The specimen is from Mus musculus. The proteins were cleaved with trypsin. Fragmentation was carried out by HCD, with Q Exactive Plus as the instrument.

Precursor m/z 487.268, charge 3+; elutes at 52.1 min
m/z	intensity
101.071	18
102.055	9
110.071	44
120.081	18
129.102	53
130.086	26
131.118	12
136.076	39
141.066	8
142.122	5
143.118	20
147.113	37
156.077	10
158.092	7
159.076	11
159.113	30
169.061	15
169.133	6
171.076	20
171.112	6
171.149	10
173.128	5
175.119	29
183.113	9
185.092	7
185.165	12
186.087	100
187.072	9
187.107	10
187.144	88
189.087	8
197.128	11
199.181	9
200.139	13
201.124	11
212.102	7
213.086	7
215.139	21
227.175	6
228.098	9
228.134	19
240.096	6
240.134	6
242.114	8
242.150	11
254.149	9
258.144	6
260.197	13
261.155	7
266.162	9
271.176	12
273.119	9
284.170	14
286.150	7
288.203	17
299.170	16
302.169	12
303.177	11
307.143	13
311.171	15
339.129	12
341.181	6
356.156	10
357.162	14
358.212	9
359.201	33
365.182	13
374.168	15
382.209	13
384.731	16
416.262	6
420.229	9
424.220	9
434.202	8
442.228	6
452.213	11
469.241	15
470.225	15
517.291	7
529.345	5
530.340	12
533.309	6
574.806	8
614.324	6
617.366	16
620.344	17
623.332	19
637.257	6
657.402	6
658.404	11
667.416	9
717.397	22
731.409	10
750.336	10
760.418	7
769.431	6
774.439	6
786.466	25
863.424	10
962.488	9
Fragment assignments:
m/z 147.113: y1 +K
m/z 284.170: y2 +H
m/z 517.291: y9^2
m/z 574.806: y10^2 +D
m/z 623.332: y11^2 +P
m/z 215.139: b2 +TL
m/z 129.102: y1-18
m/z 130.086: y1-17
m/z 266.162: y2-18
m/z 614.324: y11-18^2
m/z 197.128: b2-18
m/z 187.144: a2
m/z 102.055: Imm-E
m/z 110.071: Imm-H
Peptide: TLPDGTHELIVHK (fairly confident, 90%)
Modified residues: none | Elemental formula: C65H106N18O20 | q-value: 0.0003 | Protein: Dedicator of cytokinesis protein 4 (Dock4, P59764) | Location: 517-529 | Taxon: Mus musculus | Neutral mass: 1458.782 Da | Stretches of unproven order: T1-L2, G5-V11
Probably mixed in: EGAPSLLC(+57.02)K [z=2] - b2 187.072, y2 307.143, y3 420.229, y4 533.309, y5 620.344, y6 717.397